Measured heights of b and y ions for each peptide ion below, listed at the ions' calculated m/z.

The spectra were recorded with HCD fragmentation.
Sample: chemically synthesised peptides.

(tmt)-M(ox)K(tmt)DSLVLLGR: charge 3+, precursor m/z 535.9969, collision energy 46
[175.119,100] = y1
[232.140,18] = y2
[335.734,3] = y6++
[345.224,15] = y3
[425.249,7] = b3++
[436.764,45] = y8++
[458.309,22] = y4
[468.765,9] = b4++
[525.307,8] = b5++
[557.377,17] = y5
[574.841,4] = b6++
[615.393,18] = y9++
[631.383,9] = b7++
[670.461,12] = y6
[757.493,59] = y7
[872.520,18] = y8

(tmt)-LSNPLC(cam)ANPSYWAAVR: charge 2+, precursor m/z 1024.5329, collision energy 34
[175.119,39] = y1
[274.187,4] = y2
[343.254,68] = b1
[345.224,9] = y3
[416.262,10] = y4
[430.286,49] = b2
[544.329,100] = b3
[602.341,11] = y5
[641.382,10] = b4
[752.872,4] = y13++
[754.466,21] = b5
[765.404,5] = y6
[852.436,5] = y7
[914.497,16] = b6
[949.489,38] = y8
[985.534,15] = b7
[1063.532,15] = y9
[1099.577,27] = b8
[1134.569,13] = y10
[1283.661,3] = b10
[1294.600,15] = y11
[1407.684,3] = y12
[1446.725,4] = b11
[1504.737,30] = y13
[1618.779,5] = y14
[1705.812,9] = y15
[1774.878,1] = b14

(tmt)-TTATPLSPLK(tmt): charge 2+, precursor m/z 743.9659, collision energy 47
[331.218,74] = b1
[376.276,100] = y1
[432.266,86] = b2
[489.360,17] = y2
[503.303,76] = b3
[586.413,53] = y3
[604.350,46] = b4
[673.445,25] = y4
[701.403,2] = b5
[814.487,6] = b6
[883.581,9] = y6
[901.519,2] = b7

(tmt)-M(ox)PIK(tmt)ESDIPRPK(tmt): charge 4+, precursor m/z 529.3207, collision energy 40
[237.168,3] = y2++
[315.218,2] = y3++
[363.745,9] = y4++
[376.276,7] = y1
[377.206,4] = b1
[420.287,100] = y5++
[472.804,1] = b4++
[473.328,37] = y2
[477.800,1] = y6++
[509.980,2] = y9+++
[521.316,7] = y7++
[580.026,24] = y11+++
[585.838,2] = y8++
[638.355,8] = b7++
[726.482,3] = y4
[839.566,2] = y5
[869.535,8] = y11++
[1041.625,1] = y7
[1170.668,2] = y8